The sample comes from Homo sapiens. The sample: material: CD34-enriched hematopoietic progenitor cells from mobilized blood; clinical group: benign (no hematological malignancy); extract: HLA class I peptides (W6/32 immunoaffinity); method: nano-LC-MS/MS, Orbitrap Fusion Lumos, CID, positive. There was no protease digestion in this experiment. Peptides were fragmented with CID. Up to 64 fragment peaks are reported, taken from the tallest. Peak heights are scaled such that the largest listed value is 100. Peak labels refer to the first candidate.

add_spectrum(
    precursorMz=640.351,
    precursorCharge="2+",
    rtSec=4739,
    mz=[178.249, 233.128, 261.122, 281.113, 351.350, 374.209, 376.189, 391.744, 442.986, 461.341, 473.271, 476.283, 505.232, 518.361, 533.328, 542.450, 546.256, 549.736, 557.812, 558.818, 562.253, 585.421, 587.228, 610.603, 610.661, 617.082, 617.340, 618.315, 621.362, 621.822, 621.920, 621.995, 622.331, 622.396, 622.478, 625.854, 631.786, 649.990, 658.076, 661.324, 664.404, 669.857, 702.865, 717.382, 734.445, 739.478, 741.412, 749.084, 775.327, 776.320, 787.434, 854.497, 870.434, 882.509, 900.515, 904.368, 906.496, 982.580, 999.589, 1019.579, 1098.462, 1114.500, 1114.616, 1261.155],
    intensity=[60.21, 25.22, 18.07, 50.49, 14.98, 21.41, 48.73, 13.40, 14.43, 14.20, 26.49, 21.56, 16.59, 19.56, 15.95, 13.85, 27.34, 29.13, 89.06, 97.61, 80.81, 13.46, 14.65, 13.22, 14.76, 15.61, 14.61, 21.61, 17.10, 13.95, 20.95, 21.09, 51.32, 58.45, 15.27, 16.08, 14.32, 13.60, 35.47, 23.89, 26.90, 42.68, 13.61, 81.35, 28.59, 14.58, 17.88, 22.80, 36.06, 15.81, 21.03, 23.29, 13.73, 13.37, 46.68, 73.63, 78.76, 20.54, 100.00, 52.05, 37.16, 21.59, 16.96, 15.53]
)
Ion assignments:
233.128: a(2)
261.122: b(2)
281.113: y(2)
374.209: b(3)
546.256: b(5)
557.812: b(10)++
558.818: y(10)++
621.362: y(5)
734.445: y(6)
787.434: b(7)
882.509: b(8)-H2O
900.515: b(8)
906.496: y(8)
999.589: b(9)
1019.579: y(9)
1114.616: b(10)
Possible peptides:
  YPLGDIKIVDF: 99%
Modified residues: none
Chemical formula: C62H94N12O17
Monoisotopic mass: 1278.6860 Da
Matched intensity: 36%
Bonds covered: 9 of 10
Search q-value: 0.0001
Taxon: Homo sapiens
Measured neutral mass: 1278.687 Da